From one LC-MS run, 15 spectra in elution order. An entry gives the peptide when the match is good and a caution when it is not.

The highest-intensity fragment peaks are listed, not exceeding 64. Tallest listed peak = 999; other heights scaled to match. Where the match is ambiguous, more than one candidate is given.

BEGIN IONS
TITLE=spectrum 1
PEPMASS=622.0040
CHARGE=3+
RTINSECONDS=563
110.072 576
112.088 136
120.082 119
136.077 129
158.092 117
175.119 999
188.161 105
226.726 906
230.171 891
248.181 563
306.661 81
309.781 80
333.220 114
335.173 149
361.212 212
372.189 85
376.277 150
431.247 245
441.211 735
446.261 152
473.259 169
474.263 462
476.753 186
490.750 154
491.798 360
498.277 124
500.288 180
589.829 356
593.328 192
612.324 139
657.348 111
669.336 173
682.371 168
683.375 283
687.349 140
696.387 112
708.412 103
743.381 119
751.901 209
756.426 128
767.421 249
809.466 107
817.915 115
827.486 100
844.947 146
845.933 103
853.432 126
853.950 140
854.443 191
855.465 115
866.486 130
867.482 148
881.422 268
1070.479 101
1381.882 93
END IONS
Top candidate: [TMT6plex]-MHGGGPDVVAGRPLDR via the M+1 peak (90%)
PTMs: a TMT 6/10/11-plex tag on the N-terminus
Monoisotopic mass: 1861.9784 Da
Backbone bonds with an ion: 8 of 15
Matched peaks: y1+ (175.119), y4+ (500.288), y9++ (491.798), y14++ (683.375), y15++ (751.901), b1+ (361.212), b2+ (498.277), b4+ (612.324), b4++ (306.661), b5+ (669.336), b5++ (335.173), b7+ (881.422), b7++ (441.211), b8++ (490.750), b12++ (682.371), b15++ (844.947), y1-NH3+ (158.092), y6-NH3+ (696.387), y7-NH3+ (767.421), y8-NH3+ (866.486), y15-NH3++ (743.381), a1+ (333.220), a7+ (853.432), immonium H (110.072), immonium R-NH3 (112.088), whole tag (230.171), a7+ isotope (854.443), y8-NH3+ isotope (867.482)

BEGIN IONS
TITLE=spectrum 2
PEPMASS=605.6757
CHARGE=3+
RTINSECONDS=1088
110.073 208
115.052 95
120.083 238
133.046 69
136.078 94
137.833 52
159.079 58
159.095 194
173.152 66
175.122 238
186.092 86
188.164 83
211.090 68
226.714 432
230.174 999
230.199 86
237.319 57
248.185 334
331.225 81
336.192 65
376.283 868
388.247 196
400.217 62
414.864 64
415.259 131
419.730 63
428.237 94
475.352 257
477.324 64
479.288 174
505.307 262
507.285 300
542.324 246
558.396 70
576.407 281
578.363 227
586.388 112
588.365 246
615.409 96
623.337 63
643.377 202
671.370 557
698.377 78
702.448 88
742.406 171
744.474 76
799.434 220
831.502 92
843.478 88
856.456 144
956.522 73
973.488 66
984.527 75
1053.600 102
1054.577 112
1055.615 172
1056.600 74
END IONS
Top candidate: [TMT6plex]-TGPGEAGGQSWT[Dehydrated]VK[TMT6plex] (55%); [TMT6plex]-TGPGEAGGQS[Dehydrated]WTVK[TMT6plex] (25%)
Matched peaks under the best match: y1+ (376.283), y2+ (475.352), y3+ (558.396), y4+ (744.474), y5+ (831.502), b1+ (331.225), b2+ (388.247), b4+ (542.324), b5+ (671.370), b6+ (742.406), b7+ (799.434), b8+ (856.456), b9+ (984.527), y8-H2O+ (1055.615), y8-NH3+ (1056.600), a5+ (643.377), a9+ (956.522), internal AGG (186.092), immonium W (159.095), whole tag (230.174)

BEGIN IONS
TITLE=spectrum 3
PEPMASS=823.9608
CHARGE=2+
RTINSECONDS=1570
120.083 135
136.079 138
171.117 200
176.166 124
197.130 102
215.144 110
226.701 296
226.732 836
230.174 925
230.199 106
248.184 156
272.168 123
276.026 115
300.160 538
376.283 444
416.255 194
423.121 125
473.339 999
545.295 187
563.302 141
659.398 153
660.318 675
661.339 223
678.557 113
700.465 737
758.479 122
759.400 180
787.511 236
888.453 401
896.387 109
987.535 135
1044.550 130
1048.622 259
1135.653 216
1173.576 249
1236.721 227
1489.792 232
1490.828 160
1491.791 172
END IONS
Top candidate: [TMT6plex]-WEDVEVGEPK[TMT6plex] via the M+1 peak (99%)
PTMs: a TMT 6/10/11-plex tag on the N-terminus and a TMT 6/10/11-plex tag on K10
Monoisotopic mass: 1644.8765 Da
Backbone bonds with an ion: 9 of 9
Matched peaks: y1+ (376.283), y2+ (473.339), y4+ (659.398), y5+ (758.479), b1+ (416.255), b2+ (545.295), b3+ (660.318), b4+ (759.400), b5+ (888.453), b6+ (987.535), b7+ (1044.550), b8+ (1173.576), whole tag (230.174)

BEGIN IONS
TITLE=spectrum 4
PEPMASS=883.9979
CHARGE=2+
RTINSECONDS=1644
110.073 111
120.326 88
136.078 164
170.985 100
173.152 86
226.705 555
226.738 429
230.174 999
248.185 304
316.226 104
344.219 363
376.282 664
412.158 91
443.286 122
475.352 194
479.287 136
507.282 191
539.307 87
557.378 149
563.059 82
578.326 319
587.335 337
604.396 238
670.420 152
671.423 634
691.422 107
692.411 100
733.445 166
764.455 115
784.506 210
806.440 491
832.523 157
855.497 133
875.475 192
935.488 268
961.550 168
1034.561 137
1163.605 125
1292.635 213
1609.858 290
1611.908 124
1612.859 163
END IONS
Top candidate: [TMT6plex]-NYALDEVEEVK[TMT6plex] (99%)
PTMs: a TMT 6/10/11-plex tag on the N-terminus and a TMT 6/10/11-plex tag on K11
Monoisotopic mass: 1765.9504 Da
Mass error: +17.5 ppm
Backbone bonds with an ion: 10 of 10
Matched peaks: y1+ (376.282), y2+ (475.352), y3+ (604.396), y4+ (733.445), y5+ (832.523), y6+ (961.550), b1+ (344.219), b2+ (507.282), b3+ (578.326), b4+ (691.422), b5+ (806.440), b6+ (935.488), b7+ (1034.561), b8+ (1163.605), b9+ (1292.635), a1+ (316.226), a2+ (479.287), p-NH3++ (875.475), immonium Y (136.078), whole tag (230.174)

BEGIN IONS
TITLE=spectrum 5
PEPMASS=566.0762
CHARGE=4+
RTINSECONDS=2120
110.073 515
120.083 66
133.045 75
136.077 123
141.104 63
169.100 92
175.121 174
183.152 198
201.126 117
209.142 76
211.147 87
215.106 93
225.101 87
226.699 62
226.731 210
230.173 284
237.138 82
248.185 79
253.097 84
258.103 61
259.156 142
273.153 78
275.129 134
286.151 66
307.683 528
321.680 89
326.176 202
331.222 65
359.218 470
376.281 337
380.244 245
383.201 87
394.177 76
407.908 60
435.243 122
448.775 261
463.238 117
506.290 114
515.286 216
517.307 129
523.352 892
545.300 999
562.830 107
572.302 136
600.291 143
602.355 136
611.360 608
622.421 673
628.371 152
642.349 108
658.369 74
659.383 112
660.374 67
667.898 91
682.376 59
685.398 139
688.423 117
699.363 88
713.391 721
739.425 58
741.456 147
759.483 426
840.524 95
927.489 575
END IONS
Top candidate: [TMT6plex]-EWPAVDIPLDHHVFK[TMT6plex] (99%)
PTMs: a TMT 6/10/11-plex tag on the N-terminus and a TMT 6/10/11-plex tag on K15
Monoisotopic mass: 2260.2410 Da
Mass error: +15.3 ppm
Backbone bonds with an ion: 13 of 14
Matched peaks: y1+ (376.281), y2+ (523.352), y3+ (622.421), y4+ (759.483), y4++ (380.244), y5++ (448.775), y6++ (506.290), y7++ (562.830), y8++ (611.360), y8+++ (407.908), y9++ (667.898), b1+ (359.218), b2+ (545.300), b3+ (642.349), b4+ (713.391), b6+ (927.489), y8-H2O++ (602.355), y9-NH3++ (659.383), a1+ (331.222), a2+ (517.307), a4+ (685.398), internal PA-CO (141.104), internal PA (169.100), internal IP-CO (183.152), internal HV-CO (209.142), internal IP (211.147), internal VD (215.106), internal DH-CO (225.101), internal HV (237.138), internal DH (253.097), internal HH (275.129), internal DIP (326.176), internal PAVD (383.201), internal PLDH (463.238), internal PLDHH (600.291), internal PLDHHV (699.363), immonium H (110.073), immonium F (120.083), whole tag (230.173)

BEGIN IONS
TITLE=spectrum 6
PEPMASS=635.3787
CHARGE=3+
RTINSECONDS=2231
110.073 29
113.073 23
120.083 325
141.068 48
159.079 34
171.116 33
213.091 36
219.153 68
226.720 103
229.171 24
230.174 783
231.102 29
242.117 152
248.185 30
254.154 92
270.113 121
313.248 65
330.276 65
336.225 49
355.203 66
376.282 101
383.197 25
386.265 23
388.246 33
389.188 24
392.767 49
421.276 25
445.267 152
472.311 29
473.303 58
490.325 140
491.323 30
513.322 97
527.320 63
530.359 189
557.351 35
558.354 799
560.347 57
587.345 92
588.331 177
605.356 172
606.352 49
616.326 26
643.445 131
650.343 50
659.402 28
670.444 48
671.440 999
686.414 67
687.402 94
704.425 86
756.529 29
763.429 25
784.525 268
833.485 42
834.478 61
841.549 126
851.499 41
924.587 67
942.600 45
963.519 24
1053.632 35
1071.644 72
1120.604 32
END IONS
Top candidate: [TMT6plex]-GTGLILGTE[Dehydrated]FVDNK[TMT6plex] (55%); [TMT6plex]-GTGLILGT[Dehydrated]EFVDNK[TMT6plex] (30%)
Matched peaks under the best match: y1+ (376.282), y2+ (490.325), y3+ (605.356), y4+ (704.425), y5+ (851.499), y8+ (1120.604), b2+ (388.246), b3+ (445.267), b4+ (558.354), b5+ (671.440), b6+ (784.525), b7+ (841.549), b8+ (942.600), b9+ (1053.632), y2-H2O+ (472.311), y2-NH3+ (473.303), y3-H2O+ (587.345), y3-NH3+ (588.331), y4-H2O+ (686.414), y4-NH3+ (687.402), y5-H2O+ (833.485), y5-NH3+ (834.478), b8-H2O+ (924.587), a4+ (530.359), a5+ (643.445), a6+ (756.529), internal TG-H2O (141.068), internal TG (159.079), internal GL (171.116), internal TE[Dehydrated] (213.091), internal GTE[Dehydrated] (270.113), internal LGTE[Dehydrated] (383.197), immonium F (120.083), whole tag (230.174), y2+ isotope (491.323), y3+ isotope (606.352)

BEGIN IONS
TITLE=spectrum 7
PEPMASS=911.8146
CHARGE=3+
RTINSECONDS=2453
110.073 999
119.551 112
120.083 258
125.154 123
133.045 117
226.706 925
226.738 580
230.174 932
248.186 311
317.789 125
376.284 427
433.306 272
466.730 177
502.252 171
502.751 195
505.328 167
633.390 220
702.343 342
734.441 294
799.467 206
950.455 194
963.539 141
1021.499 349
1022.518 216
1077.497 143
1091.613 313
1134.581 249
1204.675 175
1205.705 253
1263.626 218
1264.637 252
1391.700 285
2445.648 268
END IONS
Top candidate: [TMT6plex]-QNDDFTALEQHIEDLTQEK[TMT6plex] via the M+1 peak (99%)
PTMs: a TMT 6/10/11-plex tag on the N-terminus and a TMT 6/10/11-plex tag on K19
Monoisotopic mass: 2731.3706 Da
Backbone bonds with an ion: 12 of 18
Matched peaks: y1+ (376.284), y2+ (505.328), y3+ (633.390), y4+ (734.441), y7+ (1091.613), y8+ (1204.675), b4+ (702.343), b6+ (950.455), b7+ (1021.499), b8+ (1134.581), b9+ (1263.626), b10+ (1391.700), immonium H (110.073), immonium F (120.083), whole tag (230.174), b7+ isotope (1022.518), b9+ isotope (1264.637)

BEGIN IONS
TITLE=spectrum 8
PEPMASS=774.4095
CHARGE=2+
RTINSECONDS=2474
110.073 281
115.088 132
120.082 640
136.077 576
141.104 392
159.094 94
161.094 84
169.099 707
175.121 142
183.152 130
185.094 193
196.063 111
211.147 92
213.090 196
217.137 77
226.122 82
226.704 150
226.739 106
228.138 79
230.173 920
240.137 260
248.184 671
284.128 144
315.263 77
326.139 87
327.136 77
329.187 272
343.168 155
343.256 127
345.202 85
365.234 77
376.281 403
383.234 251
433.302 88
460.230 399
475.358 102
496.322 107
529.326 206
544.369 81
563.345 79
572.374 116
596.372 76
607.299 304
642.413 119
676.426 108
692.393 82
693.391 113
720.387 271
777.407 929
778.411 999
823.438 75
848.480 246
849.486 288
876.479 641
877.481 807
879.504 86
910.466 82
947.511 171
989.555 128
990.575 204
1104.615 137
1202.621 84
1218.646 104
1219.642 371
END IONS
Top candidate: [TMT6plex]-DDFLGVIN[Deamidated]DPAAA (95%)
PTMs: a TMT 6/10/11-plex tag on the N-terminus and deamidation on N8
Monoisotopic mass: 1546.7718 Da
Mass error: +21.1 ppm
Backbone bonds with an ion: 9 of 12
Matched peaks: y2+ (161.094), y4+ (329.187), b1+ (345.202), b2+ (460.230), b3+ (607.299), b4+ (720.387), b5+ (777.407), b6+ (876.479), b7+ (989.555), a4+ (692.393), a6+ (848.480), internal PAA (240.137), internal DPA (284.128), immonium F (120.082), whole tag (230.173)

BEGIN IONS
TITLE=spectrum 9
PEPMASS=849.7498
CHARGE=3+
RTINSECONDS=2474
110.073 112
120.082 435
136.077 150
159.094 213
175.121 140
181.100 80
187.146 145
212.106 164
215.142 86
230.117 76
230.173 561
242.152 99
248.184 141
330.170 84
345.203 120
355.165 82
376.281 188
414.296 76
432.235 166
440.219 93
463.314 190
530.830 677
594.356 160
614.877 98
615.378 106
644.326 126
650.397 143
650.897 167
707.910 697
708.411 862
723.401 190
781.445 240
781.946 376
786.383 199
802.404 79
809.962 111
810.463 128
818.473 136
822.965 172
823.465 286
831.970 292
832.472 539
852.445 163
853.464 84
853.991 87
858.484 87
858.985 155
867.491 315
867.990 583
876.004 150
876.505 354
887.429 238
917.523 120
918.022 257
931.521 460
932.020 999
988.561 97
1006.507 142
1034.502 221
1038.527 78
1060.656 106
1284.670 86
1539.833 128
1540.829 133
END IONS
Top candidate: [TMT6plex]-N[Deamidated]GQNWGFPTYNWEEMSK[TMT6plex] (95%)
PTMs: a TMT 6/10/11-plex tag on the N-terminus, deamidation on N1 and a TMT 6/10/11-plex tag on K17
Monoisotopic mass: 2546.1942 Da
Mass error: +13.1 ppm
Backbone bonds with an ion: 10 of 16
Matched peaks: y1+ (376.281), y2+ (463.314), y3+ (594.356), y4+ (723.401), y5+ (852.445), y6+ (1038.527), b1+ (345.203), b4+ (644.326), b6+ (887.429), b7+ (1034.502), a7+ (1006.507), immonium F (120.082), immonium Y (136.077), immonium W (159.094), whole tag (230.173)

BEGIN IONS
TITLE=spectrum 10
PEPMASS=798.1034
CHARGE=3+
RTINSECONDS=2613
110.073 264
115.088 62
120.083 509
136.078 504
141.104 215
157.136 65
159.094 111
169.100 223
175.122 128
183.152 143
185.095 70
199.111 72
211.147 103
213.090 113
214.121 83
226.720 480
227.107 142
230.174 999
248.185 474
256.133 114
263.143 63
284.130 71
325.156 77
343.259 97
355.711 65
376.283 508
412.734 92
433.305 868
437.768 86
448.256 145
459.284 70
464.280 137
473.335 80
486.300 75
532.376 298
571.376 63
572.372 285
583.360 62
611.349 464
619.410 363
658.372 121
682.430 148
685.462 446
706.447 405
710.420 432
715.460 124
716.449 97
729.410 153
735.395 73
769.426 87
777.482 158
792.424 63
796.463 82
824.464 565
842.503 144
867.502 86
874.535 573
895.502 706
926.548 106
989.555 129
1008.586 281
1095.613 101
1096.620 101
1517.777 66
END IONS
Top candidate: [TMT6plex]-FSFVNALSSGYDPASSVGK[TMT6plex] via the M+1 peak (99%)
PTMs: a TMT 6/10/11-plex tag on the N-terminus and a TMT 6/10/11-plex tag on K19
Monoisotopic mass: 2390.2524 Da
Backbone bonds with an ion: 15 of 18
Matched peaks: y1+ (376.283), y2+ (433.305), y3+ (532.376), y4+ (619.410), y5+ (706.447), y6+ (777.482), y7+ (874.535), y7++ (437.768), y8+ (989.555), b2+ (464.280), b3+ (611.349), b4+ (710.420), b5+ (824.464), b6+ (895.502), b7+ (1008.586), b8+ (1095.613), b12+ (1517.777), a3+ (583.360), a4+ (682.430), a5+ (796.463), a6+ (867.502), internal PA-CO (141.104), internal PA (169.100), internal DP-CO (185.095), internal DP (213.090), internal VN (214.121), internal PAS (256.133), internal DPA (284.130), immonium F (120.083), immonium Y (136.078), whole tag (230.174), b8+ isotope (1096.620)

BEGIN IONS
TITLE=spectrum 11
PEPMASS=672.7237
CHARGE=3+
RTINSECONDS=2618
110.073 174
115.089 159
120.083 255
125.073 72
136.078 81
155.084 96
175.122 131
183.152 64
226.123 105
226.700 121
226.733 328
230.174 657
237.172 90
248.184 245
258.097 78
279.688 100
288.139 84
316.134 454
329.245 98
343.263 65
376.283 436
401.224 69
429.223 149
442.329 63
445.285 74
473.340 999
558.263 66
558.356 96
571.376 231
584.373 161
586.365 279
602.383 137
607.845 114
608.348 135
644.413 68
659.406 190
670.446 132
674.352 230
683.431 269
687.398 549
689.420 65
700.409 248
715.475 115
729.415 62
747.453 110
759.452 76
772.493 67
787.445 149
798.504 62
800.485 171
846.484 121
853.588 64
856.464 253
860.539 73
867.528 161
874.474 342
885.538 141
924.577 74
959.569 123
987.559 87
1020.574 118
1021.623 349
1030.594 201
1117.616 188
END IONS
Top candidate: [TMT6plex]-GITGEIPPC[Carbamidomethyl]ITSLASLR via the M+2 peak (99%)
PTMs: a TMT 6/10/11-plex tag on the N-terminus and carbamidomethylation on C9
Monoisotopic mass: 2013.1132 Da
Backbone bonds with an ion: 8 of 16
Matched peaks: y1+ (175.122), y7+ (747.453), y8+ (860.539), y9+ (1020.574), y10+ (1117.616), y11++ (607.845), b4+ (558.356), b5+ (687.398), b6+ (800.485), a3+ (473.340), a5+ (659.406), a6+ (772.493), whole tag (230.174), y11++ isotope (608.348)

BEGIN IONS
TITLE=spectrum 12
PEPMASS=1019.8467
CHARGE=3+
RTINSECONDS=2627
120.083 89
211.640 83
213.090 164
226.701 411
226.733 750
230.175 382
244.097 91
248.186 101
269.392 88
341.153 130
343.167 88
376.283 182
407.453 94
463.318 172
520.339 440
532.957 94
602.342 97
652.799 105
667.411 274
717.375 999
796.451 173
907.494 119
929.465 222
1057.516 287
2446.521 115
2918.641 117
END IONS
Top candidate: [TMT6plex]-ADVSDPDEINNLFDQTEQEFGSK[TMT6plex] via the M+1 peak (75%); [TMT6plex]-ADVSDPDEIN[Deamidated]NLFDQTEQEFGSK[TMT6plex] (5%)
Matched peaks under the best match: y1+ (376.283), y2+ (463.318), y3+ (520.339), y4+ (667.411), y5+ (796.451), b4+ (602.342), b5+ (717.375), b7+ (929.465), y6-NH3+ (907.494), internal DP (213.090), internal DQ (244.097), immonium F (120.083), whole tag (230.175)

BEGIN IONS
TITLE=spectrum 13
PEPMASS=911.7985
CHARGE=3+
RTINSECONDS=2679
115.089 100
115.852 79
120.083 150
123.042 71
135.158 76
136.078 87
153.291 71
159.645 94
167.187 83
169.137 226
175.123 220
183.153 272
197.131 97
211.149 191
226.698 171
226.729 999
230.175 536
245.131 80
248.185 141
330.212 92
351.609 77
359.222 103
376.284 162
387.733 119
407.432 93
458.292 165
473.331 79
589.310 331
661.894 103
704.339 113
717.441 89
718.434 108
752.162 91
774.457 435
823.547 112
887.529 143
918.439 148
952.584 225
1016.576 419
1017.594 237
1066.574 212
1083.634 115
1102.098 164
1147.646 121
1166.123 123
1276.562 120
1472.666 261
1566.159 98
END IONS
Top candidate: [TMT6plex]-M[Oxidation]IGLGGLEMIPVGEGDVDDGELDR via the M+1 peak (90%)
PTMs: a TMT 6/10/11-plex tag on the N-terminus and oxidation on M1
Monoisotopic mass: 2731.3247 Da
Backbone bonds with an ion: 11 of 23
Matched peaks: y1+ (175.123), y5+ (589.310), y6+ (704.339), y8+ (918.439), y12+ (1276.562), y14+ (1472.666), b5+ (717.441), b6+ (774.457), b7+ (887.529), b8+ (1016.576), b9+ (1147.646), b7-CH4SO+ (823.547), b8-CH4SO+ (952.584), b9-CH4SO+ (1083.634), whole tag (230.175), b5+ isotope (718.434), b8+ isotope (1017.594)

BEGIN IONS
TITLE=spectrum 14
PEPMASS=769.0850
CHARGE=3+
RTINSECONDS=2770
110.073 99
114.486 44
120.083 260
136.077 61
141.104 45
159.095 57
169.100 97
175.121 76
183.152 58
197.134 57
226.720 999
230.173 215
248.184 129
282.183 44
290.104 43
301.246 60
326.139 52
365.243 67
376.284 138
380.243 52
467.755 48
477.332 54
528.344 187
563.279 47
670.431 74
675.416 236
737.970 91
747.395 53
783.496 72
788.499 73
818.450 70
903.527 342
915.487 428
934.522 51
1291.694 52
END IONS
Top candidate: [TMT6plex]-VAQFLDVSSDVPALAEC[Carbamidomethyl]VR (99%)
PTMs: a TMT 6/10/11-plex tag on the N-terminus and carbamidomethylation on C17
Monoisotopic mass: 2304.1987 Da
Mass error: +15.0 ppm
Backbone bonds with an ion: 8 of 18
Matched peaks: y1+ (175.121), y6+ (747.395), y8+ (915.487), b3+ (528.344), b4+ (675.416), b5+ (788.499), b6+ (903.527), b10+ (1291.694), a1+ (301.246), internal PA-CO (141.104), internal PA (169.100), internal VP (197.134), internal PAL (282.183), internal SSD (290.104), immonium F (120.083), whole tag (230.173)

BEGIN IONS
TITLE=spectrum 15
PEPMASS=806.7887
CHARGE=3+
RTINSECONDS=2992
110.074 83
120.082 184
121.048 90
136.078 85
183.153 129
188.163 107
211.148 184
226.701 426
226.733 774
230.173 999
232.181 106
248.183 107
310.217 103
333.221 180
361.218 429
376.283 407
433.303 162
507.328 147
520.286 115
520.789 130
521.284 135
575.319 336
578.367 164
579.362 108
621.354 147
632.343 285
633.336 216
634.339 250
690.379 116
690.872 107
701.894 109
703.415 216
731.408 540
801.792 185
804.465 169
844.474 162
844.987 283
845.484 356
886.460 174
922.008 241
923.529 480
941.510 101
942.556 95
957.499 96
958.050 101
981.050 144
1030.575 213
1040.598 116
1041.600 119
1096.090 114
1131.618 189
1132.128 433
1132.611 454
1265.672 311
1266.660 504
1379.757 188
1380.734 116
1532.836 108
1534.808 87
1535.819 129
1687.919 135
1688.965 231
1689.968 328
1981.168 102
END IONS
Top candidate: [TMT6plex]-MVDGVPLVIPEVNPEAMK[TMT6plex] with a sodium ion in place of a proton (+21.982 Da); the site is not settled (90%)
Matched peaks: y1+ (376.283), y2+ (507.328), y3+ (578.367), y7++ (520.286), y9+ (1265.672), y9++ (633.336), y13+ (1687.919), y13++ (844.474), b1+ (361.218), b3+ (575.319), b4+ (632.343), b5+ (731.408), b8+ (1040.598), b14+ (1689.968), b7-H2O+ (923.529), a1+ (333.221), a5+ (703.415), internal VPL (310.217), whole tag (230.173), y7++ isotope (520.789), y7++ 2nd isotope (521.284), y3+ isotope (579.362), y13++ isotope (844.987), y13++ 2nd isotope (845.484), b8+ isotope (1041.600)

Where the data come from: Sample source (organism): Arabidopsis thaliana. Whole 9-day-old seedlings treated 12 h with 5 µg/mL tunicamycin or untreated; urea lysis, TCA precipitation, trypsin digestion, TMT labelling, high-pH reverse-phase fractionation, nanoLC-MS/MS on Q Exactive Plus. Conditions of this sample: material: whole seedlings. Protease used: trypsin. Precursors were fragmented using HCD.